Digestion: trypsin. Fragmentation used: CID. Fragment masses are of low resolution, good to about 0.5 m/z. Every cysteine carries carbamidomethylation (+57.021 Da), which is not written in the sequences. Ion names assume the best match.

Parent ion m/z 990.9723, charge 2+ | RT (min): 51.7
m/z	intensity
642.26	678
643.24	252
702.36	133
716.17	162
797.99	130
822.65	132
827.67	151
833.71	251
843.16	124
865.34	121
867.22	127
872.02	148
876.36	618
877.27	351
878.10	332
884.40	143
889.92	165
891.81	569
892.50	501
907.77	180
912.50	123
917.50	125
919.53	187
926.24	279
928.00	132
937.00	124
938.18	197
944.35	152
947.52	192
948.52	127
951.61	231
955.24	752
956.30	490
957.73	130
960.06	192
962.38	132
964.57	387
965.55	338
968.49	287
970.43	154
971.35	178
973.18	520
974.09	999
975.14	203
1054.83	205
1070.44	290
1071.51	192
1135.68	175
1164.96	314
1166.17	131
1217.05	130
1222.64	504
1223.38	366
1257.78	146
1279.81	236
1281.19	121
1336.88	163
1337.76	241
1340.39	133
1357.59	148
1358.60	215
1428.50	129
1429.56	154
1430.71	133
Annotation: y5 at 642.26 | y7 +NK at 884.40 | y9 +DA at 1070.44 | y11 +TW at 1357.59 | y12 +A at 1428.50 | y14++ +YC at 876.36 | y8 or y16++ at 955.24 | y5 M+1 at 643.24 | y9 M+1 at 1071.51
Ranking:
* ASAYCATWDANKPLAWR (90%)
Mods: only the fixed ones | Chemical formula: C89H129N25O25S | Calculated monoisotopic mass: 1979.9312 Da | Backbone bonds with an ion: 6 of 16 | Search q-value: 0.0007 | Order not fixed by the main ion series: A1-A3, Y4-C5, T7-W8, D9-A10, N11-K12, P13-R17